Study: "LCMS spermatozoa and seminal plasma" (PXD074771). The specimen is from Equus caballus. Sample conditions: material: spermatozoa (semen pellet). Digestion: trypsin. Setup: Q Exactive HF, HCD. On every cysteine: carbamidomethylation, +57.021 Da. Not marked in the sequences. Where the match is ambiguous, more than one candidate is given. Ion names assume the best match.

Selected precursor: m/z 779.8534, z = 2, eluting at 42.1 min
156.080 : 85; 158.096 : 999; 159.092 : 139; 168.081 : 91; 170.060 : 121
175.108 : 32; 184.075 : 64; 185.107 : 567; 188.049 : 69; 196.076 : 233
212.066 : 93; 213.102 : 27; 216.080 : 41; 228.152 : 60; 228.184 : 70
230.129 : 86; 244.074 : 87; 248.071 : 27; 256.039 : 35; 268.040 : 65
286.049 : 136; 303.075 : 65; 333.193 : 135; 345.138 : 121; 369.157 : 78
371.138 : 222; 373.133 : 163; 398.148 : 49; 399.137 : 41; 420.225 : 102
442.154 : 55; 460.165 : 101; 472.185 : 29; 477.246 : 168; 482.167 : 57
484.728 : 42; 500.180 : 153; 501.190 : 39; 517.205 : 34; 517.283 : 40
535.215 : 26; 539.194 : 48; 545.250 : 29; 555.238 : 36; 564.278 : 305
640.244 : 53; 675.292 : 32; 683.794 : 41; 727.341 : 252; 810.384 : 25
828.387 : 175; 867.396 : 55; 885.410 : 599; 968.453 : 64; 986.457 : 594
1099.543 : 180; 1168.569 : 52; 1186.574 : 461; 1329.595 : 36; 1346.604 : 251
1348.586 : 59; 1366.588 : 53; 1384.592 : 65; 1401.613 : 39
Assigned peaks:
159.092	imm(W)
185.107	a1
213.102	b1
248.071	int(CS)
333.193	y2
345.138	a2
373.133	b2
420.225	y3
442.154	b3-H2O
460.165	b3
477.246	y4
484.728	y9-H2O(2+)
555.238	b4-H2O
564.278	y5
727.341	y6
810.384	y7-H2O
828.387	y7
867.396	y8-H2O
885.410	y8
968.453	y9-H2O
986.457	y9
1099.543	y10
1168.569	y11-H2O
1186.574	y11
1346.604	y12
Likeliest peptide: (+26)-WCSLTGTYSGSWK (prob. 0.85)
Error: +0.0 ppm
Share of listed intensity explained: 56%
Precursor neutral mass: 1557.692 Da